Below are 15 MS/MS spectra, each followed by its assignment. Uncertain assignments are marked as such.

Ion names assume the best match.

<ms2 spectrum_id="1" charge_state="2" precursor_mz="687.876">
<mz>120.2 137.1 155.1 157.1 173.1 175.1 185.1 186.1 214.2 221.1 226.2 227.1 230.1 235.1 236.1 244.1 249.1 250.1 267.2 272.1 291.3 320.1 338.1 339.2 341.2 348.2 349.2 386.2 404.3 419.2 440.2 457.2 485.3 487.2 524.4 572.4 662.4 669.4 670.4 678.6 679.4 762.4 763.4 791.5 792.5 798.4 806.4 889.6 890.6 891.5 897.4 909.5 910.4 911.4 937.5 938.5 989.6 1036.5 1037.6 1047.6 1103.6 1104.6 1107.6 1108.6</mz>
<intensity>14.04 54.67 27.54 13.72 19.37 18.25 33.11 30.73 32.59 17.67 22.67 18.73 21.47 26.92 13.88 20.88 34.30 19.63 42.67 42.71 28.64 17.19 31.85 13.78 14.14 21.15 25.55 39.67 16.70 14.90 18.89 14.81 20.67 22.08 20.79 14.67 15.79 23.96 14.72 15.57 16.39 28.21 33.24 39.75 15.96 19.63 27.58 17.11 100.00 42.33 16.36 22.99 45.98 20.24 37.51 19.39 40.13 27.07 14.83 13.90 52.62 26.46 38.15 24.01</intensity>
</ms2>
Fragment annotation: 137.1 y(1)-H2O, 155.1 y(1), 173.1 b(2), 244.1 a(3), 272.1 b(3), 291.3 y(2), 386.2 b(4), 404.3 y(3), 457.2 a(5), 485.3 b(5), 662.4 y(5), 791.5 y(6), 792.5 y(6) isotope, 890.6 y(7), 891.5 y(7) isotope, 989.6 y(8), 1103.6 y(9), 1104.6 y(9) isotope
Assignment: DGVNVVEEEIK(+8.01)K(+8.01), 0.99

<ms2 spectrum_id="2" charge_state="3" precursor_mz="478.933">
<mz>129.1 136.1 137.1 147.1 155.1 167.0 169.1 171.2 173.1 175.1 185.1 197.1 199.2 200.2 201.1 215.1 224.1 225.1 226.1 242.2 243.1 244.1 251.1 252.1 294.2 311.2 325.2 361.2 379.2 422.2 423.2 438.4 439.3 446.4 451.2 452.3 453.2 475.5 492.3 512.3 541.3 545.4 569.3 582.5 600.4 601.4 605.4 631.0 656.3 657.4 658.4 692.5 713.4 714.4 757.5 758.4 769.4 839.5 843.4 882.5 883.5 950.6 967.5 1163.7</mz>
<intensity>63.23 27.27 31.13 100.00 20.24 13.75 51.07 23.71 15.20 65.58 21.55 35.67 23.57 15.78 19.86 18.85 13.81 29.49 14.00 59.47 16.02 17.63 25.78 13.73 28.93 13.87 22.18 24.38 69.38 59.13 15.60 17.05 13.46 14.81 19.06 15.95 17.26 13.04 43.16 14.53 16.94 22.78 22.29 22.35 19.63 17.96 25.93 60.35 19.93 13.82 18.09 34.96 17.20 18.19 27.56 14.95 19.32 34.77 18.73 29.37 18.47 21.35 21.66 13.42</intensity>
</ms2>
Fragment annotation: 137.1 y(1)-H2O, 147.1 a(2), 155.1 y(1), 175.1 b(2), 225.1 y(2)-NH3, 242.2 y(2), 244.1 a(3), 379.2 y(3), 492.3 y(4), 582.5 y(10)++, 605.4 y(5), 631.0 y(11)++, 692.5 y(6), 839.5 y(7), 950.6 y(8)-NH3, 967.5 y(8), 1163.7 y(10)
Assignment: SSPPVQFSLLHSK(+8.01), 0.99

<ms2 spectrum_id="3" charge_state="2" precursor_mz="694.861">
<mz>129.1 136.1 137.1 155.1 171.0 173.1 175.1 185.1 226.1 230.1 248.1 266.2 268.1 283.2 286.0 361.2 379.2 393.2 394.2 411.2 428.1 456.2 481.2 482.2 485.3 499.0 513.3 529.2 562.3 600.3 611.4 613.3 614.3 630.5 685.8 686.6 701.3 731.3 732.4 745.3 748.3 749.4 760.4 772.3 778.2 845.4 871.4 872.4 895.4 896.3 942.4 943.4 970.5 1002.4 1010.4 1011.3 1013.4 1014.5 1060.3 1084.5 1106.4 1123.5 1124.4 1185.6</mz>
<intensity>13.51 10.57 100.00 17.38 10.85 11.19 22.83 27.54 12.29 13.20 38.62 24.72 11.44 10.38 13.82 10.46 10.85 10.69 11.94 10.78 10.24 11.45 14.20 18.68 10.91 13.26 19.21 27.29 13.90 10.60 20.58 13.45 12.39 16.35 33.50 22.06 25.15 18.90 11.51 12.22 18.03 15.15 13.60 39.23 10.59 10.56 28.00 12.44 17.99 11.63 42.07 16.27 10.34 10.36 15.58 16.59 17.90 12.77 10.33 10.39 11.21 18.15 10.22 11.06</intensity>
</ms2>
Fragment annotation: 137.1 y(1)-H2O, 155.1 y(1), 248.1 b(2)-H2O, 266.2 b(2), 283.2 y(2), 361.2 b(3)-H2O, 379.2 b(3), 393.2 y(3)-H2O, 394.2 y(3)-NH3, 411.2 y(3), 482.2 y(4), 562.3 y(9)++, 611.4 y(5), 613.3 a(5), 630.5 y(10)++, 685.8 p-H2O++, 731.3 y(6)-NH3, 732.4 y(6)-NH3 isotope, 748.3 y(6), 760.4 b(6)-H2O, 778.2 b(6), 895.4 y(7), 896.3 y(7) isotope, 1010.4 y(8), 1106.4 b(9), 1123.5 y(9), 1124.4 y(9) isotope
Assignment: EK(+8.01)LDFHEAQQK(+8.01), 0.99

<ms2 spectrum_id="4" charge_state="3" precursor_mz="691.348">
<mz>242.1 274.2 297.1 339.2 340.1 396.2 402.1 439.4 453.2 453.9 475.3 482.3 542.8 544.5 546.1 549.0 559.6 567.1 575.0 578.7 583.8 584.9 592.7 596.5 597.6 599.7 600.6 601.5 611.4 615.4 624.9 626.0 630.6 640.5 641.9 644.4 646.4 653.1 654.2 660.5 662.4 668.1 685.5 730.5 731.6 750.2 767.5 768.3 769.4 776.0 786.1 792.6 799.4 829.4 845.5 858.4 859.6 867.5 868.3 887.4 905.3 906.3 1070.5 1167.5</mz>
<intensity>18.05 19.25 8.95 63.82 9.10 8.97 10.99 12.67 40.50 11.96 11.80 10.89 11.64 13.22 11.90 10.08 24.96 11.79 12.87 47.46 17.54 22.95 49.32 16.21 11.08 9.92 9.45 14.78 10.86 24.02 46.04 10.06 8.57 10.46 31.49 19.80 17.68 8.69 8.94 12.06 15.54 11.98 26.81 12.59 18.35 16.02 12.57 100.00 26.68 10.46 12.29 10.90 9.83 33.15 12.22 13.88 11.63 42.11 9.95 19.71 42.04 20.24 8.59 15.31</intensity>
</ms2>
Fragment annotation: 242.1 y(2), 339.2 y(3), 396.2 b(3), 453.2 b(8)++, 475.3 y(4), 578.7 b(15)+++, 601.5 b(11)++, 653.1 y(11)++ or b(6), 685.5 p-H2O+++, 768.3 b(7), 769.4 b(7) isotope, 799.4 b(14)++, 858.4 b(15)-H2O++, 867.5 b(15)++, 887.4 b(8)-H2O or y(16)-H2O++, 905.3 b(8), 906.3 b(8) isotope, 1070.5 y(9), 1167.5 y(10)
Assignment: R(+10.01)NDTVGDHPAQMQHK(+8.01)PSK(+8.01), 0.99

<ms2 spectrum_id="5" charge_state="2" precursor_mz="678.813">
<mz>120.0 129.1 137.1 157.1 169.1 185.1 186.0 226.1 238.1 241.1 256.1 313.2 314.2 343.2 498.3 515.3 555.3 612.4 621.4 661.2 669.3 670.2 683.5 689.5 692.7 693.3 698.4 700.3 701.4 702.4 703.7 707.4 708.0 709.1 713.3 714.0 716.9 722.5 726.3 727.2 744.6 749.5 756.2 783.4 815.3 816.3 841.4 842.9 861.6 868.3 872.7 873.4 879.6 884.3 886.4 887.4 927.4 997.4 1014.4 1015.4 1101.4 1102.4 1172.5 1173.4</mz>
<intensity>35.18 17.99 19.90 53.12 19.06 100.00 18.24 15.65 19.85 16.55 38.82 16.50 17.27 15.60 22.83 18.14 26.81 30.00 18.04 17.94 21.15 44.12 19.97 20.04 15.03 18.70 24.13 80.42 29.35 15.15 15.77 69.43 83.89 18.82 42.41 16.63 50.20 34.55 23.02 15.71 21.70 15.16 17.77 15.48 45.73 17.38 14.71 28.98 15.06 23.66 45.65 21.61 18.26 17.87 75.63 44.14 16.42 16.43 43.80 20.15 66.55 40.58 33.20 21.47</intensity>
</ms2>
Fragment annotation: 157.1 a(2), 185.1 y(1) or b(2), 238.1 b(3)-H2O, 256.1 b(3), 343.2 b(4), 515.3 y(4), 670.2 p-H2O++, 700.3 y(6), 701.4 y(6) isotope, 815.3 y(7), 816.3 y(7) isotope, 868.3 y(8)-H2O, 886.4 y(8), 887.4 y(8) isotope, 997.4 y(9)-NH3, 1014.4 y(9), 1015.4 y(9) isotope, 1101.4 y(10), 1102.4 y(10) isotope, 1172.5 y(11), 1173.4 y(11) isotope
Assignment: SPASQADGQSGWR(+10.01), 0.99

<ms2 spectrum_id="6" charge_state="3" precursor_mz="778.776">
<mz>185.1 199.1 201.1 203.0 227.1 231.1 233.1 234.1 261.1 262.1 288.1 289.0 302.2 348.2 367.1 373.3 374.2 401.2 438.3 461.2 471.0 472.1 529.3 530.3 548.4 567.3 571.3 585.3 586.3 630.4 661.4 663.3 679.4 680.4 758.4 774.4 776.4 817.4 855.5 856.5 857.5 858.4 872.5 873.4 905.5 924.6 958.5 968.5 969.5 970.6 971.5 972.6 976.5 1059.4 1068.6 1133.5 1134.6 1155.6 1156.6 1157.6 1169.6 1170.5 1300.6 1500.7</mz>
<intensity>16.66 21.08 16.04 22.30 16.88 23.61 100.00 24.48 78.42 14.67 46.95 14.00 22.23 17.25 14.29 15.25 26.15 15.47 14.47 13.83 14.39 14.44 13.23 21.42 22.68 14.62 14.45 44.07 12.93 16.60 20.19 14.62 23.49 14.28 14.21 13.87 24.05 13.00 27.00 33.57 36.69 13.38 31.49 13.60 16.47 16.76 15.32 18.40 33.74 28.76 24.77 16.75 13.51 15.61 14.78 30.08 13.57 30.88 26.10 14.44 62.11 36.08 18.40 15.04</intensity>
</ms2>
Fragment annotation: 201.1 y(3)++, 233.1 a(2), 261.1 b(2), 302.2 y(2), 374.2 b(3), 401.2 y(3), 461.2 b(8)++, 529.3 y(4), 585.3 y(10)++, 630.4 y(5), 679.4 b(6)-H2O, 758.4 y(6), 855.5 y(7)-NH3, 872.5 y(7), 873.4 y(7) isotope, 924.6 y(16)++, 958.5 b(17)-H2O++, 971.5 y(8), 972.6 y(8) isotope, 1169.6 y(10), 1170.5 y(10) isotope, 1300.6 y(11), 1500.7 y(13)
Assignment: FLIIPLHSLMPTVNQTQVFK(+8.01), 0.99

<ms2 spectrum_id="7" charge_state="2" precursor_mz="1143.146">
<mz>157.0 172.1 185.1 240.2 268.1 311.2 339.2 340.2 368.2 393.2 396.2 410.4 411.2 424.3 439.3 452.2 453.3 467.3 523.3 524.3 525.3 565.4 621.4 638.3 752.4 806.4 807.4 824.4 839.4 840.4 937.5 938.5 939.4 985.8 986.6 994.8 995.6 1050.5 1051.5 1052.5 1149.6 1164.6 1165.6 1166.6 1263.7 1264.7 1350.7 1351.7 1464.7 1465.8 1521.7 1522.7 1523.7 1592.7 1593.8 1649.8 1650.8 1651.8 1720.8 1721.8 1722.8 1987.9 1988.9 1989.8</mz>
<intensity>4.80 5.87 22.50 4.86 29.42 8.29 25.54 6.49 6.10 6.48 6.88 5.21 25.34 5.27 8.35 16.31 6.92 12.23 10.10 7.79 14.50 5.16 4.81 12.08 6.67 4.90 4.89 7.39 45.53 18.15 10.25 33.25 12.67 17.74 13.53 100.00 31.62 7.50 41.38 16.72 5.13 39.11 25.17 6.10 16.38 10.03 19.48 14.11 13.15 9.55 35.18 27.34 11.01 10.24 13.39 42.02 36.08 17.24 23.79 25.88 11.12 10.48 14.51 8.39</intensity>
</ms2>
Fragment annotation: 157.0 a(2), 185.1 y(1) or b(2), 393.2 y(3)-H2O, 411.2 y(3), 424.3 a(5), 452.2 b(5), 525.3 y(4), 565.4 b(6), 621.4 y(5)-NH3, 638.3 y(5), 752.4 y(6), 839.4 y(7), 840.4 y(7) isotope, 938.5 y(8), 939.4 y(8) isotope, 994.8 y(20)++, 1051.5 y(9), 1052.5 y(9) isotope, 1164.6 y(10), 1165.6 y(10) isotope, 1263.7 y(11), 1264.7 y(11) isotope, 1350.7 y(12), 1351.7 y(12) isotope, 1464.7 y(13), 1465.8 y(13) isotope, 1521.7 y(14), 1522.7 y(14) isotope, 1592.7 y(15), 1649.8 y(16), 1650.8 y(16) isotope, 1720.8 y(17), 1721.8 y(17) isotope, 1987.9 y(20), 1988.9 y(20) isotope
Assignment: IAIPGLAGAGNSVLLVSNLNPER(+10.01), 0.99

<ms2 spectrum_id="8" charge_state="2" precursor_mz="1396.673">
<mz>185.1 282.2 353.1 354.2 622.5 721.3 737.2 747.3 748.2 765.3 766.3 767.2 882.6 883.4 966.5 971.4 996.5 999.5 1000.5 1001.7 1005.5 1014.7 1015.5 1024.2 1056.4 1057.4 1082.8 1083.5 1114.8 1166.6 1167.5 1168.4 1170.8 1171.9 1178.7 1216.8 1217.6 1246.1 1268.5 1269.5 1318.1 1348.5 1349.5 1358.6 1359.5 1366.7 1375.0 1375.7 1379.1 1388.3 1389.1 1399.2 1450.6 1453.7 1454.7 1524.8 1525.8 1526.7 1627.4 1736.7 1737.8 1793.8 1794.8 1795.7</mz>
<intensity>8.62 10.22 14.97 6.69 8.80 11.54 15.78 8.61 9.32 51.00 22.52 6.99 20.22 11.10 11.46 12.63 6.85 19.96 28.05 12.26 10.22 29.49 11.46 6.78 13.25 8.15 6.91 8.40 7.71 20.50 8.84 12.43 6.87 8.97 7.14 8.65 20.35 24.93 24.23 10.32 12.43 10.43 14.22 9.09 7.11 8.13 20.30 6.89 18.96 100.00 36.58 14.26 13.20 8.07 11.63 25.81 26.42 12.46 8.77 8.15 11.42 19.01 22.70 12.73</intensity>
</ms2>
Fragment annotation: 185.1 y(1), 282.2 y(2), 353.1 y(3), 622.5 y(6), 737.2 a(9), 747.3 b(9)-H2O, 748.2 b(9)-NH3, 765.3 b(9), 766.3 b(9) isotope, 882.6 y(8), 883.4 y(8) isotope, 971.4 a(11), 996.5 y(9), 999.5 b(11), 1005.5 y(20)-H2O++, 1014.7 y(20)++, 1056.4 b(12), 1057.4 b(12) isotope, 1083.5 y(21)++, 1114.8 b(24)++, 1166.6 y(11), 1167.5 y(11) isotope, 1268.5 b(14), 1269.5 b(14) isotope, 1366.7 y(13), 1453.7 y(14), 1524.8 y(15), 1525.8 y(15) isotope, 1736.7 y(17), 1793.8 y(18), 1794.8 y(18) isotope
Assignment: TGSGGPGNHPHGPDASAEGLNPYGLVAPR(+10.01), 0.99

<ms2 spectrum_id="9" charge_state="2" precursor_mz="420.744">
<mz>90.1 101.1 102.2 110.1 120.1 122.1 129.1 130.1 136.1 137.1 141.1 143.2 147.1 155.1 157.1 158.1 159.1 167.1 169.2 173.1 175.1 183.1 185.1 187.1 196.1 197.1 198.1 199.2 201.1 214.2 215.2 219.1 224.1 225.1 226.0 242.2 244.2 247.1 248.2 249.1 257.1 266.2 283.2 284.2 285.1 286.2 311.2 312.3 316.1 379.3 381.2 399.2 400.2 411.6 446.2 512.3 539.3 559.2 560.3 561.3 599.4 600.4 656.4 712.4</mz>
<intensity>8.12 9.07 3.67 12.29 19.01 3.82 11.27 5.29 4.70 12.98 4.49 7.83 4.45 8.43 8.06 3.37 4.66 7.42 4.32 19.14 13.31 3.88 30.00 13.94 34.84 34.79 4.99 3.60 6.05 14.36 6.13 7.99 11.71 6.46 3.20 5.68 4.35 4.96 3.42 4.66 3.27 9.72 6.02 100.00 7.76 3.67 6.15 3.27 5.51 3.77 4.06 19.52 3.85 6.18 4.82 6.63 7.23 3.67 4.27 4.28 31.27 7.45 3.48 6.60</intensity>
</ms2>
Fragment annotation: 101.1 a(1), 167.1 y(1)-H2O, 185.1 y(1), 214.2 a(2), 224.1 b(2)-H2O, 242.2 b(2), 266.2 y(2)-H2O, 284.2 y(2), 311.2 b(3)-H2O, 381.2 y(3)-H2O, 399.2 y(3), 400.2 y(3) isotope, 512.3 y(4), 539.3 b(5)-H2O, 599.4 y(5), 600.4 y(5) isotope, 656.4 b(6), 712.4 y(6)
Assignment: QLSLDVR(+10.01), 0.99

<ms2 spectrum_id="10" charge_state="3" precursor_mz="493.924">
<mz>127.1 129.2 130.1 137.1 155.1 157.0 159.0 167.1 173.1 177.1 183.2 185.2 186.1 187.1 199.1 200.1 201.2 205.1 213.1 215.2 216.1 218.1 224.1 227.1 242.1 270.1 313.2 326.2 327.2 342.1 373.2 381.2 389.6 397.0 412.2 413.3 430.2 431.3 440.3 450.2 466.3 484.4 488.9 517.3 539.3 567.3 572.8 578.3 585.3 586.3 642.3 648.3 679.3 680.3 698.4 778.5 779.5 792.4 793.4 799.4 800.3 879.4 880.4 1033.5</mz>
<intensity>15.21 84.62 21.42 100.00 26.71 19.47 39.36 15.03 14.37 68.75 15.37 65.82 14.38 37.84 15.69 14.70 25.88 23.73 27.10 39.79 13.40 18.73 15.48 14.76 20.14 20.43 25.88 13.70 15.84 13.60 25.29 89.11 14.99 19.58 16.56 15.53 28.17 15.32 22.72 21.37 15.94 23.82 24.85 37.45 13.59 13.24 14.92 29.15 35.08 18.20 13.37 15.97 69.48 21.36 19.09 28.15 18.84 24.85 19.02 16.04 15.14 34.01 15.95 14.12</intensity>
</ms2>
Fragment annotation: 157.0 y(2)++, 167.1 y(1)-H2O, 177.1 a(2), 185.2 y(1), 187.1 b(2)-H2O, 205.1 b(2), 313.2 y(2), 397.0 y(6)++, 440.3 y(7)++, 450.2 y(3), 488.9 y(8)++, 517.3 y(9)++, 578.3 y(4), 648.3 b(12)++, 679.3 y(5), 680.3 y(5) isotope, 792.4 y(6), 879.4 y(7), 880.4 y(7) isotope, 1033.5 y(9)
Assignment: GFIEGPSLTQHQR(+10.01), 0.99

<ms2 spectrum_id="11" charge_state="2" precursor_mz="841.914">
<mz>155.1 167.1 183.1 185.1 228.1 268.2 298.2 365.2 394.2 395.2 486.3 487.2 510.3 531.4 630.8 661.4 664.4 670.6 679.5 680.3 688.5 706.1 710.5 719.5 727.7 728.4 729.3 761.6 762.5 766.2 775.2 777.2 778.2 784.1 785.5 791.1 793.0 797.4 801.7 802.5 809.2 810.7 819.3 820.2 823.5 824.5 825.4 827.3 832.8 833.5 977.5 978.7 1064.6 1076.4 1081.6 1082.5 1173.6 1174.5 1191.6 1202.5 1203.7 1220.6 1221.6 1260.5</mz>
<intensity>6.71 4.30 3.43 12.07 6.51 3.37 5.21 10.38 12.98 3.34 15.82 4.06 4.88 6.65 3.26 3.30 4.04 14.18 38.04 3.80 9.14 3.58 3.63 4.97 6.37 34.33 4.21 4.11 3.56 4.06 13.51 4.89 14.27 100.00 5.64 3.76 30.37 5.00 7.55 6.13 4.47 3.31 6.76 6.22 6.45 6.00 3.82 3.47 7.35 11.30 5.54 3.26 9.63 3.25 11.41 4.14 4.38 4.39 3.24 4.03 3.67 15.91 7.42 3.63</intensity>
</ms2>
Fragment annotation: none made
Assignment: none found

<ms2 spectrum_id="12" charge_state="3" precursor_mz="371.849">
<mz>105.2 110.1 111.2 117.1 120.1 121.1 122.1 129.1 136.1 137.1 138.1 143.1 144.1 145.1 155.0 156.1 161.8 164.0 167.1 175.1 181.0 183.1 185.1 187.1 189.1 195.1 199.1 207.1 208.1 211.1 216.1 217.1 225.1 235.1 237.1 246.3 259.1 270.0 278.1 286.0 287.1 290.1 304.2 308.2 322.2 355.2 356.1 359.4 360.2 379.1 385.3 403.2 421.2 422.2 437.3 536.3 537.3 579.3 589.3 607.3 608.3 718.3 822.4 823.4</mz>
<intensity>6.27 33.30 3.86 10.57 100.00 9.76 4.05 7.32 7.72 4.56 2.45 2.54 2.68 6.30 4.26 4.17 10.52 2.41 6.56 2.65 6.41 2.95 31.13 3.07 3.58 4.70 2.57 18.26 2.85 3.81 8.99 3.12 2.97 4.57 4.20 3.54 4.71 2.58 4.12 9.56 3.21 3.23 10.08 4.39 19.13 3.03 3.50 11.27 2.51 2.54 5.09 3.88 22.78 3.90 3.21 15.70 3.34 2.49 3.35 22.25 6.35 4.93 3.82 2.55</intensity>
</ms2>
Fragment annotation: 110.1 immonium H, 117.1 a(2), 120.1 immonium F, 145.1 b(2), 161.8 y(2)++, 167.1 y(1)-H2O, 185.1 y(1), 304.2 y(5)++ or y(2)-H2O, 322.2 y(2), 359.4 y(6)-H2O++, 379.1 b(4), 421.2 y(3), 422.2 y(3) isotope, 536.3 y(4), 537.3 y(4) isotope, 607.3 y(5), 608.3 y(5) isotope, 822.4 y(7), 823.4 y(7) isotope
Assignment: GSFSQADVHR(+10.01), 0.99

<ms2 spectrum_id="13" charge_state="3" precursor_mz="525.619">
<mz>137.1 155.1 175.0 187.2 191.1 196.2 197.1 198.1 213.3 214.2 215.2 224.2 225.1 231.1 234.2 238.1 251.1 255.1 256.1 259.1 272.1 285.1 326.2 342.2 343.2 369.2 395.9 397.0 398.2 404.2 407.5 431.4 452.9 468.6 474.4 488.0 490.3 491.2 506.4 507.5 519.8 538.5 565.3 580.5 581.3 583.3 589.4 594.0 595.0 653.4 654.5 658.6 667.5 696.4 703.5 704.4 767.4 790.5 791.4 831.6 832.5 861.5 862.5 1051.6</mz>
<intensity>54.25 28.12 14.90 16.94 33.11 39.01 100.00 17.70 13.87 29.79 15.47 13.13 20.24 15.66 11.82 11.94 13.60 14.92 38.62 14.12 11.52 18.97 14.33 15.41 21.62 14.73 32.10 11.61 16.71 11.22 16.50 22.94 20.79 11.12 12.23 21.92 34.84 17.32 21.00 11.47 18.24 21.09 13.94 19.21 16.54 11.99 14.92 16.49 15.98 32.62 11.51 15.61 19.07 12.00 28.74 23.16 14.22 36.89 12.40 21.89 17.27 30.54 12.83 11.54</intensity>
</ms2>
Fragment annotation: 137.1 y(1)-H2O, 155.1 y(1), 214.2 a(2), 225.1 b(2)-NH3, 256.1 y(2), 343.2 a(3), 369.2 y(3), 395.9 y(6)++, 431.4 y(7)++, 452.9 b(8)-H2O++, 488.0 y(8)++, 506.4 y(4), 519.8 p-H2O+++, 538.5 y(9)++, 583.3 b(5)-H2O, 653.4 y(5), 654.5 y(5) isotope, 667.5 y(11)++, 767.4 b(7)-H2O, 790.5 y(6), 791.4 y(6) isotope, 861.5 y(7), 862.5 y(7) isotope, 1051.6 b(9)-H2O
Assignment: QIEETLAHFHLTK(+8.01), 0.99

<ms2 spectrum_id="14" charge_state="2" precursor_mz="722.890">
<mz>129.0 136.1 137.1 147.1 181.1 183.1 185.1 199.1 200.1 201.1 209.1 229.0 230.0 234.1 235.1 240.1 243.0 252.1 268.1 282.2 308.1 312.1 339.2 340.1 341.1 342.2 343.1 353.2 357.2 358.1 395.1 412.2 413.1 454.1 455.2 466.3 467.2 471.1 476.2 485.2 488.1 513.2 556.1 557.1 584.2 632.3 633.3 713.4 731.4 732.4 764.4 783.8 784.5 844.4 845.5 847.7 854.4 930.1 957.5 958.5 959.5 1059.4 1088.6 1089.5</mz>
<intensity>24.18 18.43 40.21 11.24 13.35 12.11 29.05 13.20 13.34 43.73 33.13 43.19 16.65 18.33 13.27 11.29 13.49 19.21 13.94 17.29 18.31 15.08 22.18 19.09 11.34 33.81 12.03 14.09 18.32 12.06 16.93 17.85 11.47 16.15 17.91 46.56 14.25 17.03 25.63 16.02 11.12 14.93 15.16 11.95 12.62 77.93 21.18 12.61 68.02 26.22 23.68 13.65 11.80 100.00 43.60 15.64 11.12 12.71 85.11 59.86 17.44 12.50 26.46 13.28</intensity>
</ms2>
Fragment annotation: 129.0 b(2), 185.1 y(1), 243.0 b(3), 282.2 y(2), 339.2 y(3), 357.2 b(4), 471.1 b(5)-NH3, 476.2 y(4), 488.1 b(5), 584.2 b(6)-NH3, 632.3 y(6), 633.3 y(6) isotope, 731.4 y(7), 732.4 y(7) isotope, 844.4 y(8), 845.5 y(8) isotope, 957.5 y(9), 958.5 y(9) isotope, 1088.6 y(10) or b(11)-H2O
Assignment: AGNNMLLVGVHGPR(+10.01), 0.99

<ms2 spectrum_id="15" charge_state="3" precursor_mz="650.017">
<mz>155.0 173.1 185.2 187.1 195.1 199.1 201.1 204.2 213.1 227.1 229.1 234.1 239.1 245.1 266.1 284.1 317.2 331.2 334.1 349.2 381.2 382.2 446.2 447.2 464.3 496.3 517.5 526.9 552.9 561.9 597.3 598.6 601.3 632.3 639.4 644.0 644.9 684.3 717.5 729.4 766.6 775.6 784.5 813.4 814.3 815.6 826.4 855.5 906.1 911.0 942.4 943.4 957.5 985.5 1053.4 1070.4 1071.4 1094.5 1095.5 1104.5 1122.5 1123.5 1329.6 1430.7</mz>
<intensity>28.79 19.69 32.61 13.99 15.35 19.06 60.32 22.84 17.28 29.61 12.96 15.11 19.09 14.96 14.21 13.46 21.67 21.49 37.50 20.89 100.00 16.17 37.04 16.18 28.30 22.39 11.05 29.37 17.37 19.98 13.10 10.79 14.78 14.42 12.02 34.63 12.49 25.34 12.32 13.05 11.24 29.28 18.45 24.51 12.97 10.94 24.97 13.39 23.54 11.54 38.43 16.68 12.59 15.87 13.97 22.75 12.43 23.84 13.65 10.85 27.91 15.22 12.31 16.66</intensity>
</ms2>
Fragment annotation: 155.0 y(1), 239.1 b(2), 266.1 y(2)-H2O, 284.1 y(2), 349.2 b(3)-H2O, 381.2 y(3), 382.2 y(3) isotope, 496.3 y(4), 552.9 y(9)++ or b(9)-H2O++, 561.9 b(9)++, 601.3 b(10)-H2O++, 632.3 y(5), 644.0 p-H2O+++, 729.4 y(6), 775.6 b(13)-H2O++, 784.5 b(13)++, 826.4 y(7), 855.5 y(14)++, 906.1 y(15)++, 957.5 b(8)-H2O, 1104.5 y(9), 1122.5 b(9), 1123.5 b(9) isotope
Assignment: HTQIR(+10.01)PTMFPPK(+8.01)DPEK(+8.01), 0.99

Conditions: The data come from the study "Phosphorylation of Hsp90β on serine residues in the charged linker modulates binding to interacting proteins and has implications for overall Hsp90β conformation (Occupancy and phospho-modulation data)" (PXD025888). The sample derives from Homo sapiens. MS used: Orbitrap Fusion. Fragment m/z values are accurate only to about 0.5.